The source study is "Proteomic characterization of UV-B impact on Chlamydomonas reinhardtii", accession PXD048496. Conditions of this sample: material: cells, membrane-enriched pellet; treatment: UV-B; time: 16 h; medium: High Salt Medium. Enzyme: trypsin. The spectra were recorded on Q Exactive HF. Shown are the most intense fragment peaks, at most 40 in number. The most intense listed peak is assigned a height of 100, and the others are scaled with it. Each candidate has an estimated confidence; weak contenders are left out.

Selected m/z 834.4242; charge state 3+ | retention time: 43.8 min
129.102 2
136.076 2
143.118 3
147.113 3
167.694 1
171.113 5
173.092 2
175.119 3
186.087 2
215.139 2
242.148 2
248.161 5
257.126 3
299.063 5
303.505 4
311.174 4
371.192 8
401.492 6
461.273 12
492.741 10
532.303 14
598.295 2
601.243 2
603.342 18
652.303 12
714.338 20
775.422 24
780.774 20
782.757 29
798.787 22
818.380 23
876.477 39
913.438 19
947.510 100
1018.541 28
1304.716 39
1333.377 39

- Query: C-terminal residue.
  Lysine, i.e. K.

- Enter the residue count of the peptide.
  Length: 29 residues.

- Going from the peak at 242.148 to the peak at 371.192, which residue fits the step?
  Difference 129.044, in line with glutamate (E) (residue mass 129.043).

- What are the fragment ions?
  147.113,y1
248.161,y2
461.273,y4
532.303,y5
603.342,y6
775.422,y8
876.477,y9
947.510,y10
1018.541,y11
171.113,b2
242.148,b3
371.192,b4
714.338,b8
913.438,b11
129.102,y1-H2O
143.118,a2
173.092,internal AT
186.087,internal NA
257.126,internal NAA

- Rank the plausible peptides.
  AVAEASNAAAGAAAATGQAATTAAANVTK, probability 99%

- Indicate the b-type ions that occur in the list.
  b2, b3, b4, b8 and b11.

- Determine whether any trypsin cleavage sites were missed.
  None present.

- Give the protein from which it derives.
  Uncharacterized protein (CHLRE_05g230850v5, A0A2K3DRY6), residues 485 to 513.